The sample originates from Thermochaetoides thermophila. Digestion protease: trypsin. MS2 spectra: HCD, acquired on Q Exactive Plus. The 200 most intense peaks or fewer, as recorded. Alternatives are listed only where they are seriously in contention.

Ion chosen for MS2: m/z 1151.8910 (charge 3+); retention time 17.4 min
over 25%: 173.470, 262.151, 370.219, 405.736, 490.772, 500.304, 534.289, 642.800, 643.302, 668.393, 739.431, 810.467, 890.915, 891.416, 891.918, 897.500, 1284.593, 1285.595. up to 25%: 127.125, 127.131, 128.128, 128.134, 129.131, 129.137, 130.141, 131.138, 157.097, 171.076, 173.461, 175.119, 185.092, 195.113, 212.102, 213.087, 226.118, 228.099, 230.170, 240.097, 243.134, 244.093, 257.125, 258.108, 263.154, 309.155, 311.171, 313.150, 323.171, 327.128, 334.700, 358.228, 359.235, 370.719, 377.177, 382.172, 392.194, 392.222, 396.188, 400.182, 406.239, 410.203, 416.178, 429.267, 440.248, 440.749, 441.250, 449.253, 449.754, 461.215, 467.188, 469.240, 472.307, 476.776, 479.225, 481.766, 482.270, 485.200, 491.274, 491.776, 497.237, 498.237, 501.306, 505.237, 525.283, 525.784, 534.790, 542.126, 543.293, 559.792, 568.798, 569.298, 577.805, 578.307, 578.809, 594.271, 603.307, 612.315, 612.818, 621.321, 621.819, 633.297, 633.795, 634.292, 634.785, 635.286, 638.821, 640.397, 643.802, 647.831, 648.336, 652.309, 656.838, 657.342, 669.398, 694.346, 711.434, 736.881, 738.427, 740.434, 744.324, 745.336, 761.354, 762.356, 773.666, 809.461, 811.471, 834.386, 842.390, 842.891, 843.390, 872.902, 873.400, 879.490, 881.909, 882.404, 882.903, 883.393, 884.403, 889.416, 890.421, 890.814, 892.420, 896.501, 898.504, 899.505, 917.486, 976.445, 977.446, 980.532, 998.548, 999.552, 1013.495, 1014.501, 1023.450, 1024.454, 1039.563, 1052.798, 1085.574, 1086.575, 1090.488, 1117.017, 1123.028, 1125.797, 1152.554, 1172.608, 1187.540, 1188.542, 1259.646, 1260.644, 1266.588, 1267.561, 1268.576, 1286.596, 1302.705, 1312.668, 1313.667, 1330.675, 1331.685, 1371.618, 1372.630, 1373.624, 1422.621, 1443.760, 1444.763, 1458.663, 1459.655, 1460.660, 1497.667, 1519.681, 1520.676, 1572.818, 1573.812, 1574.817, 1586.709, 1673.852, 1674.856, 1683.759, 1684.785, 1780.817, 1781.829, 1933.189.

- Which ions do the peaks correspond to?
  127.13 (reporter ion), 127.13 (reporter ion), 128.13 (reporter ion), 128.13 (reporter ion), 129.13 (reporter ion), 129.14 (reporter ion), 130.14 (reporter ion), 131.14 (reporter ion), 157.10 (int SP-CO), 175.12 (y1), 185.09 (int SP), 195.11 (int PP), 212.10 (int PN), 226.12 (int PQ), 230.17 (tag ion), 243.13 (int IE), 244.09 (int QD), 257.13 (int QQ), 262.15 (y2), 263.15 (y2 iso1), 309.16 (int PPN), 311.17 (int AAPA), 313.15 (int PQS), 323.17 (int PPQ), 358.23 (b1), 377.18 (y3), 396.19 (int SPPN), 400.18 (int PQSS), 410.20 (int PPQS), 429.27 (b2), 472.31 (a3), 497.24 (int PPQSS), 498.24 (int PPQSS iso1), 500.30 (b3), 501.31 (b3 iso1), 505.24 (y4), 594.27 (y10(2+)), 633.30 (y5), 634.29 (y11-NH3(2+)), 640.40 (a5), 642.80 (y11(2+)), 643.30 (y11(2+) iso1), 643.80 (y11(2+) iso2), 652.31 (int PPNSQQ), 668.39 (b5), 669.40 (b5 iso1), 711.43 (a6), 739.43 (b6), 740.43 (b6 iso1), 744.32 (y6-NH3), 761.35 (y6), 762.36 (y6 iso1), 810.47 (b7), 811.47 (b7 iso1), 842.39 (y15(2+)), 842.89 (y15(2+) iso1), 843.39 (y15(2+) iso2), 879.49 (b8-H2O), 881.91 (y16-H2O(2+)), 882.40 (y16-NH3(2+)), 882.90 (y16-NH3(2+) iso1), 889.42 (y7), 890.42 (y7 iso1), 890.92 (y16(2+)), 891.42 (y16(2+) iso1), 891.92 (y16(2+) iso2), 892.42 (y16(2+) iso3), 897.50 (b8), 898.50 (b8 iso1), 899.51 (b8 iso2), 976.45 (y8), 977.45 (y8 iso1), 980.53 (b9-H2O), 998.55 (b9), 999.55 (b9 iso1), 1085.57 (b10), 1086.58 (b10 iso1), 1090.49 (y9), 1172.61 (b11), 1187.54 (y10), 1188.54 (y10 iso1), 1259.65 (b12), 1260.64 (b12 iso1), 1266.59 (y11-H2O), 1267.56 (y11-NH3), 1284.59 (y11), 1285.60 (y11 iso1), 1286.60 (y11 iso2), 1312.67 (b13-H2O), 1313.67 (b13-NH3), 1330.68 (b13), 1331.69 (b13 iso1), 1371.62 (y12), 1372.63 (y12 iso1), 1373.62 (y12 iso2), 1443.76 (b14), 1444.76 (b14 iso1), 1458.66 (y13), 1459.66 (y13 iso1), 1460.66 (y13 iso2), 1572.82 (b15), 1573.81 (b15 iso1), 1574.82 (b15 iso2), 1586.71 (y14), 1673.85 (b16), 1674.86 (b16 iso1), 1683.76 (y15), 1780.82 (y16), 1781.83 (y16 iso1)

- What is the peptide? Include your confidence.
  #1 (tmt)-QAAPAAASTSSSAIETPPQSSPPNSQQQQDSR (0.99)

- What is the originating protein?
  UDENN FLCN/SMCR8-type domain-containing protein (CTHT_0016230, G0S274, Chaetomium thermophilum), residues 101 to 132.